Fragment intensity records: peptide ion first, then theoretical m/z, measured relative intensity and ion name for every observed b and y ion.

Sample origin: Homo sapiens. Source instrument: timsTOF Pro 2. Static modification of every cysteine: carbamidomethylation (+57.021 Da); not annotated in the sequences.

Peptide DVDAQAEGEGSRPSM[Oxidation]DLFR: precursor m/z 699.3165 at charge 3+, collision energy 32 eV
330.130	44	b3
600.262	53	b6
684.322	46	y12^2+
700.308	100	b14^2+
748.844	51	y13^2+
784.362	5	y14^2+
848.391	97	y15^2+
941.423	58	y17^2+

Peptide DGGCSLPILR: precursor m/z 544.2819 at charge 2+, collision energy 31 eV
390.108	51	b4
477.140	34	b5
498.340	76	y4
590.224	30	b6
611.424	15	y5
687.277	26	b7
698.456	100	y6
858.487	19	y7
915.508	16	y8
972.530	21	y9

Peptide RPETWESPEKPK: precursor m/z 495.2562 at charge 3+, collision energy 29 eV
372.261	85	y3
383.204	76	b3
443.706	6	b7^2+
484.251	56	b4
501.303	90	y4
598.356	56	y5
620.801	95	b10^2+
664.330	73	y11^2+
670.331	40	b5
685.388	57	y6
799.373	100	b6
814.430	77	y7
1327.653	59	y11

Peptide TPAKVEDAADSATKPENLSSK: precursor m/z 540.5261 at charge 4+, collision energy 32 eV
321.177	52	y3
387.703	83	y7^2+
434.261	64	y4
451.751	63	y8^2+
499.743	53	b10^2+
548.304	52	y5
581.309	95	y11^2+
626.351	32	b6
638.823	79	y12^2+
677.346	36	y6
693.349	52	b14^2+
709.860	70	y14^2+
774.399	100	y7
1003.542	73	y9
1074.579	22	y10
1161.611	33	y11

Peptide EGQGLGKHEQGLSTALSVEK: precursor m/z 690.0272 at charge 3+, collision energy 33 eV
276.155	48	y2
315.130	42	b3
372.151	39	b4
375.224	44	y3
417.732	53	y8^2+
462.256	41	y4
468.730	41	b9^2+
485.235	53	b5
532.760	43	b10^2+
561.270	46	b11^2+
566.814	62	y11^2+
575.340	57	y5
617.812	50	b12^2+
631.335	54	y12^2+
646.377	42	y6
661.328	68	b13^2+
699.865	49	y13^2+
747.371	50	b15^2+
747.425	50	y7
763.912	62	y14^2+
792.423	69	y15^2+
803.913	40	b16^2+
807.411	31	b8
834.457	100	y8
847.429	28	b17^2+
848.965	40	y16^2+
877.476	81	y17^2+
896.963	43	b18^2+
936.453	26	b9
941.505	48	y18^2+
947.541	21	y9
961.484	37	b19^2+
970.016	27	y19^2+
1004.562	71	y10
1064.512	29	b10
1132.621	31	y11
1234.617	44	b12
1261.663	34	y12
1398.722	40	y13

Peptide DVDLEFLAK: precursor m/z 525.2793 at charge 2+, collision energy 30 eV
330.130	53	b3
331.234	45	y3
478.302	11	y4
607.345	33	y5
720.429	100	y6
835.456	93	y7

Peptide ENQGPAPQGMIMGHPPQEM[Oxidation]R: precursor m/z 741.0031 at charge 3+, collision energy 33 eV
322.154	31	y2
372.151	40	b3
429.173	32	b4
451.197	14	y3
484.224	54	y8^2+
549.745	45	y9^2+
579.255	34	y4
597.263	34	b6
606.287	46	y10^2+
676.308	46	y5
700.318	44	y12^2+
773.350	26	b15^2+
773.361	7	y6
812.873	100	y14^2+
822.374	37	b8
848.392	48	y15^2+
896.918	47	y16^2+
925.429	50	y17^2+
950.427	40	b18^2+
989.458	31	y18^2+
1098.482	29	y9